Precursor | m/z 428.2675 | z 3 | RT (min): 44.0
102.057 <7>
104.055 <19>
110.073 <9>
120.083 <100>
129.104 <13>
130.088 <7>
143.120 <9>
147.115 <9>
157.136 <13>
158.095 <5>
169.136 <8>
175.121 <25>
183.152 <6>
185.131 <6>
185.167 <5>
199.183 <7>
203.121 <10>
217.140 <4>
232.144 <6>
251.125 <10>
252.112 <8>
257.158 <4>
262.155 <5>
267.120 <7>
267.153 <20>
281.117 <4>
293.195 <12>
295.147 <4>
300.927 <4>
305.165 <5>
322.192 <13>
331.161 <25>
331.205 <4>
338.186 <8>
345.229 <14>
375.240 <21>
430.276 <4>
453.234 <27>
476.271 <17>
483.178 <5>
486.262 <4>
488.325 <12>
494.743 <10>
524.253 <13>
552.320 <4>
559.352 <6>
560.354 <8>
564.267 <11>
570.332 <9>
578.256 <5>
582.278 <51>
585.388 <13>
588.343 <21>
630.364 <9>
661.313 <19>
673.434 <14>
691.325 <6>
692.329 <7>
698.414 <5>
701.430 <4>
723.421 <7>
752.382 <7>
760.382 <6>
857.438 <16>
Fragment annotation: immonium E at 102.057, y1-NH3 at 158.095, y1 at 175.121, a2 at 185.167, y2 at 262.155, y5++ at 293.195, y3 at 375.240, y4 at 488.325, b6 at 698.414
What it could be:
* IVKEDLPIISR [90%]
Modified residues: none; Calculated mass: 1281.7656 Da; Error: +11.7 ppm; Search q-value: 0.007; Order not shown by the fragments: I1-L6
Likely interfering peptide: KTTVTGIEMFR (3+, m/z 428.24): y2 at 322.192, b3 at 331.205, y3 at 453.234, y4 at 582.278, b6 at 588.343, b7 at 701.430, y6 at 752.382

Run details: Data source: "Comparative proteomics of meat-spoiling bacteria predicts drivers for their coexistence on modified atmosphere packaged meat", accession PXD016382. Recorded for this sample: material: bacterial cells; medium: meat simulation medium; time: exponential growth phase. Cleaved with trypsin. Instrument used: Q Exactive HF-X. Fragmentation used: HCD.